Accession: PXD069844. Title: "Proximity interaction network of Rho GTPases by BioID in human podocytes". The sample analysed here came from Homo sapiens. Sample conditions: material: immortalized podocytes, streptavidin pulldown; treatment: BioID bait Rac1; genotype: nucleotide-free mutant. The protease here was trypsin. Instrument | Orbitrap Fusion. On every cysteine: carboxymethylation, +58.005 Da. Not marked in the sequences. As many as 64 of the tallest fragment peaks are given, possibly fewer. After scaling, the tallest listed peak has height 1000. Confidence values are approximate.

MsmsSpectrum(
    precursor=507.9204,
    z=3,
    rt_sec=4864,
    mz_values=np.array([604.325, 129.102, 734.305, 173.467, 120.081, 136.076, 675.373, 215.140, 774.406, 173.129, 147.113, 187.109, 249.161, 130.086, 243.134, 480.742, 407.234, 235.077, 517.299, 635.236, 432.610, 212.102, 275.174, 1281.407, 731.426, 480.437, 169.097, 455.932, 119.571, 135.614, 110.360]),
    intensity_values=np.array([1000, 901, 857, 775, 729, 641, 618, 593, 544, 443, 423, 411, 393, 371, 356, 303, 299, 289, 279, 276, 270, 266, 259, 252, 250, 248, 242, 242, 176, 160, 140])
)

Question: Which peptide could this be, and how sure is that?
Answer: {"CTDKEVLASLEQK": 0.99}

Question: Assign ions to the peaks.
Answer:
147.113: y1
275.174: y2
517.299: y4
604.325: y5
675.373: y6
635.236: b5
734.305: b6
129.102: y1-H2O
130.086: y1-NH3
235.077: a2

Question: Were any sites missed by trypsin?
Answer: The enzyme failed to cut after K4, giving a count of 1.

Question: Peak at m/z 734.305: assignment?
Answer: What appears at m/z 734.305 is b6, namely the first 6 residues (CTDKEV), charge 1+.

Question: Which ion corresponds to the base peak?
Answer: m/z 604.325, ion y5, the last 5 residues (SLEQK), charge 1+.

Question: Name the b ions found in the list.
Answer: b5 and b6.